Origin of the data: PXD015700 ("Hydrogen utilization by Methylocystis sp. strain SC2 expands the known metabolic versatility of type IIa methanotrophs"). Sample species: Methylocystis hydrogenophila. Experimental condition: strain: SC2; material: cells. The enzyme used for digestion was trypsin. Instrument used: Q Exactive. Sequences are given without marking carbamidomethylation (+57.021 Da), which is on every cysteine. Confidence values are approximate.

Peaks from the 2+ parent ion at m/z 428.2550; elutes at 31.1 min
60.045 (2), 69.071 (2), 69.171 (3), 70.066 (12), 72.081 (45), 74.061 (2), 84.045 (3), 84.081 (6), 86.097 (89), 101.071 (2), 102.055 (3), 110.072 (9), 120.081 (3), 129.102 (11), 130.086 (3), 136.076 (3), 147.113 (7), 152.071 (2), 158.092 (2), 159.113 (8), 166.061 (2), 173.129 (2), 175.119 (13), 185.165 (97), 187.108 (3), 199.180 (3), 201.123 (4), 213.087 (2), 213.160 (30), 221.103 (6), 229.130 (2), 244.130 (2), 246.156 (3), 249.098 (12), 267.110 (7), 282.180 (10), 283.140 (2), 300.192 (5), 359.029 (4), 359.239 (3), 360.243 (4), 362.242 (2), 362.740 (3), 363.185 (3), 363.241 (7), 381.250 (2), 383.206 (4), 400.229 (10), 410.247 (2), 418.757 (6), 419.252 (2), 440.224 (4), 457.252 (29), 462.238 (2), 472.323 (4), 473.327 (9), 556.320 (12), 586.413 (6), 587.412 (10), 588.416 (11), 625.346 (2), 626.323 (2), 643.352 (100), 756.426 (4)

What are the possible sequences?
1. VISVGPGAR (confidence 0.99)

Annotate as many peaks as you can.
175.119 → y1
246.156 → y2
400.229 → y4
457.252 → y5
229.130 → y5++
556.320 → y6
643.352 → y7
213.160 → b2
300.192 → b3
158.092 → y1-NH3
383.206 → y4-NH3
440.224 → y5-NH3
625.346 → y7-H2O
626.323 → y7-NH3
282.180 → b3-H2O
381.250 → b4-H2O
185.165 → a2
419.252 → parent-H2O++
159.113 → int(SV-CO)
173.129 → int(IS-CO)
187.108 → int(SV)
201.123 → int(IS)
244.130 → int(SVG)
283.140 → int(GPGA)
60.045 → immonium S
70.066 → immonium P
72.081 → immonium V
86.097 → immonium L/I

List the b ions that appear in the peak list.
b2 and b3.

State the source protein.
Co-chaperonin GroES (groES, A0A3G8M9Q0, Methylocystis rosea), residues 40 to 48.